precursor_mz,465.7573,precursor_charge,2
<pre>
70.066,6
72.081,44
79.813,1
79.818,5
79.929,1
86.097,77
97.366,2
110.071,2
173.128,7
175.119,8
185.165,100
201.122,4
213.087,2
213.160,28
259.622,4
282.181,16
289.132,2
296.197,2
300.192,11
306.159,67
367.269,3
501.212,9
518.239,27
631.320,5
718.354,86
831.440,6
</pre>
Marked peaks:
185.17  a2+
718.35  y6+
86.10  L/I immonium
306.16  y2+
72.08  V immonium
213.16  b2+
518.24  y4+
282.18  b3-H2O+
300.19  b3+
501.21  y4-NH3+
175.12  y1+
173.13  internal IS-CO
70.07  P immonium
831.44  y7+
631.32  y5+
259.62  y4++
201.12  internal IS
289.13  y2-NH3+
213.09  internal PD
First choice: VISIPDMR
Confidence in the match: very high
Bonds covered: 6 of 7; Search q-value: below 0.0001; Source protein: Probable branched-chain-amino-acid aminotransferase (Pden_0798, A1B066)

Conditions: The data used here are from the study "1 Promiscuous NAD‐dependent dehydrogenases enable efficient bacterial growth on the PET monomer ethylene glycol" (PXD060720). Derived from Paracoccus denitrificans SD1. Sample details: material: cells. Digestion enzyme: trypsin. Data were collected with HCD fragmentation on Orbitrap Exploris 480.